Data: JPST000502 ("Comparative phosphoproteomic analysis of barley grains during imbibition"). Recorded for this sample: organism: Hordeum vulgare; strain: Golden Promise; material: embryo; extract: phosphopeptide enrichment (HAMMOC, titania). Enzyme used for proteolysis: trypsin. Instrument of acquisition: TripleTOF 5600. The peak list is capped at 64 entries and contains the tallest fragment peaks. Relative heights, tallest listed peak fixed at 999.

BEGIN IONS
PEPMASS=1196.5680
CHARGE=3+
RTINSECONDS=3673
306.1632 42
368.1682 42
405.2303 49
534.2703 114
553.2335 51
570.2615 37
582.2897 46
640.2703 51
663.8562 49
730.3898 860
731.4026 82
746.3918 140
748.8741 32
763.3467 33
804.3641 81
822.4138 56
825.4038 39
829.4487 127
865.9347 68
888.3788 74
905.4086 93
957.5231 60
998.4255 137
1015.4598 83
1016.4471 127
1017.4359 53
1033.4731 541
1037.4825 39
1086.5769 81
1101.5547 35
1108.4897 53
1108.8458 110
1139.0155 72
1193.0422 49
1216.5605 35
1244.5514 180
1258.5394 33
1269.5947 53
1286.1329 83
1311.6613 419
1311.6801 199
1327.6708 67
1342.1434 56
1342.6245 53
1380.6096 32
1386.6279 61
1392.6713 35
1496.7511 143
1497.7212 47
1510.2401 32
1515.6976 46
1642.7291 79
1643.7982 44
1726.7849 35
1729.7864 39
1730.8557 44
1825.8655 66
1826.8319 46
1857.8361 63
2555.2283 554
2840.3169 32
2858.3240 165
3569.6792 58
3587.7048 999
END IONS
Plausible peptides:
- QQQGQSFTQPQQQQSQSFGQPQQ[+0.9840]QVPVEVMR - 90%
- QQQGQSFTQPQQQQSQSFGQPQ[+0.9840]QQVPVEVMR - 5%
PTMs: deamidation on Q23
Theoretical neutral mass: 3586.6859 Da
Precursor error: -1.0 ppm
Backbone bonds with an ion: 18 of 30
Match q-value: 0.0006
Peak assignments (best match):
mz,ion
306.1632,y2
405.2303,y3
534.2703,y4
553.2335,b5-NH3
570.2615,b5
582.2897,internal-PQQ[+0.9840]QV
640.2703,b6-NH3
730.3898,y6
748.8741,y13^2
804.3641,b7
822.4138,y14^2
829.4487,y7
865.9347,y15^2
888.3788,b8-NH3
905.4086,b8
957.5231,y8
1015.4598,b9-H2O
1016.4471,b9-NH3
1033.4731,b9
1086.5769,y9
1101.5547,y19^2
1269.5947,y22-NH3^2
1311.6801,y11
1342.1434,y23^2
1386.6279,b12
1392.6713,y24^2
1496.7511,y13
1642.7291,b14
1643.7982,y14
1729.7864,b15
1730.8557,y15
1857.8361,b16
2555.2283,y22
2840.3169,b25-H2O
2858.3240,b25
3587.7048,prec